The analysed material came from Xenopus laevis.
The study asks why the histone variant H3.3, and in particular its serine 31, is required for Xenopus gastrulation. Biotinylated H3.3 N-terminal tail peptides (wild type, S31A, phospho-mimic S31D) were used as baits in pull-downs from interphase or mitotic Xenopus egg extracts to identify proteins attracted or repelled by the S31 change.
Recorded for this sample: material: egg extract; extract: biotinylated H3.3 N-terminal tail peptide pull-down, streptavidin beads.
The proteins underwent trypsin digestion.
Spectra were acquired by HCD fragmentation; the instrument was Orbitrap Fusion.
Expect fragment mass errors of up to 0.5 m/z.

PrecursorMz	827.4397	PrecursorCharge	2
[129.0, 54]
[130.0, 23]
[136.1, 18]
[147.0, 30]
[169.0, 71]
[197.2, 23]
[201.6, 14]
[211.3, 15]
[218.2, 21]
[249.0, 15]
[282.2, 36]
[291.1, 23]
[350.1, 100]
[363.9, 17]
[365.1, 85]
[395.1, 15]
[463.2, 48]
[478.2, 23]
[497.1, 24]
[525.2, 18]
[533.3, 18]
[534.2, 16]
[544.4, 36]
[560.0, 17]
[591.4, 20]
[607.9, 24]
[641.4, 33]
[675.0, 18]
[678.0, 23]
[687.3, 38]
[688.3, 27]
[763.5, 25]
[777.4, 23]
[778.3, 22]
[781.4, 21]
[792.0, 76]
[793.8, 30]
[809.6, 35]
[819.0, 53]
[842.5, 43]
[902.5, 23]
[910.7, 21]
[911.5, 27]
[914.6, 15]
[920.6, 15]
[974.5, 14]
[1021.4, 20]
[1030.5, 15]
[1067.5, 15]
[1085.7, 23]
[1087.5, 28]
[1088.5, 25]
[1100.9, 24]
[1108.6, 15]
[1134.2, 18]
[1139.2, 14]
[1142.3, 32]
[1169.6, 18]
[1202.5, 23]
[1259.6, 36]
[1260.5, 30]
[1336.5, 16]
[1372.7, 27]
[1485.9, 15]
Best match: APLLGDGPRPFNQSGK 99%
Precursor mass error: +0.8 ppm
Share of listed intensity explained: 35%
Bond coverage: 12 of 15
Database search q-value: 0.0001
Residues whose order the peaks leave open: P8-R9, N12-Q13, S14-G15
Peak annotations:
  147.0 y1
  291.1 y3
  533.3 y5
  777.4 y7
  1030.5 y9
  1087.5 y10
  544.4 y10(2+)
  1202.5 y11
  1259.6 y12
  1372.7 y13
  687.3 y13(2+)
  1485.9 y14
  792.0 y15(2+)
  169.0 b2
  282.2 b3
  395.1 b4
  974.5 b10
  129.0 y1-18
  678.0 y13-18(2+)
  1260.5 y12 iso1